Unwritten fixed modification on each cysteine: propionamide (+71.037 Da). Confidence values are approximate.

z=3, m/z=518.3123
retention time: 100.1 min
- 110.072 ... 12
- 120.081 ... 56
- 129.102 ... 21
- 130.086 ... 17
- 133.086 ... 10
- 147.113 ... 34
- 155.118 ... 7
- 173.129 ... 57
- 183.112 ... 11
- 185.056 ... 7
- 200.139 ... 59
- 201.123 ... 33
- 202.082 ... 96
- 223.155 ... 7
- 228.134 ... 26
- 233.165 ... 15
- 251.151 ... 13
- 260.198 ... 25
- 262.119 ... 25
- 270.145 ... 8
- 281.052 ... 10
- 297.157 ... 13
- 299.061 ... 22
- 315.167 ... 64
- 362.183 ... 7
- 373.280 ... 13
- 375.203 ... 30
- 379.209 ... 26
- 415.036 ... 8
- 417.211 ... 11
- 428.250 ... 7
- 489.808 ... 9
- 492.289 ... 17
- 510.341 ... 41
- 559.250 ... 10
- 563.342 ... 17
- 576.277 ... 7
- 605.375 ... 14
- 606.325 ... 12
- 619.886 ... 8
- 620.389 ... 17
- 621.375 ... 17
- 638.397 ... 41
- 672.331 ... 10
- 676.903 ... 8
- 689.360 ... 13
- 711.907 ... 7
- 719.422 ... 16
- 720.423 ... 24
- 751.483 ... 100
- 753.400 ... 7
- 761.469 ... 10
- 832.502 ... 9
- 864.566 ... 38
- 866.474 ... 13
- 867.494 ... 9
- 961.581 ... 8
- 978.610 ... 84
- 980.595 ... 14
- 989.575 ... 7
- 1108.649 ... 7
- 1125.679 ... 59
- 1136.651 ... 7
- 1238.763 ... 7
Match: ISNLFNILQHILK (confidence 0.99)
Modifications: none
Chemical formula: C73H121N19O18
Share of listed intensity explained: 82%
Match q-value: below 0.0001
Order not fixed by the main ion series: none
Interpreted peaks:
147.113  y1
260.198  y2
373.280  y3
510.341  y4
638.397  y5
751.483  y6
864.566  y7
978.610  y8
489.808  y8++
1125.679  y9
563.342  y9++
1238.763  y10
619.886  y10++
676.903  y11++
720.423  y12++
201.123  b2
315.167  b3
428.250  b4
689.360  b6
129.102  y1-H2O
130.086  y1-NH3
621.375  y5-NH3
961.581  y8-NH3
1108.649  y9-NH3
711.907  y12-NH3++
183.112  b2-H2O
297.157  b3-H2O
672.331  b6-NH3
173.129  a2
200.139  int. NL-CO
202.082  int. SN
223.155  int. HI-CO
228.134  int. NL
251.151  int. HI
262.119  int. FN
375.203  int. NLF
379.209  int. LQH
492.289  int. ILQH
110.072  immonium H
120.081  immonium F

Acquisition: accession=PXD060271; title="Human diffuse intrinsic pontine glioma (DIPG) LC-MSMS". Species: Homo sapiens. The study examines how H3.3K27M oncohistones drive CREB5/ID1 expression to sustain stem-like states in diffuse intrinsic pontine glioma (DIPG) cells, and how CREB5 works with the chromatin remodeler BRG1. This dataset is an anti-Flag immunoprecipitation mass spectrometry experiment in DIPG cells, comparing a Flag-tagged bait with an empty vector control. Proteins were proteolysed with trypsin. Recorded with HCD fragmentation (instrument: Q Exactive HF).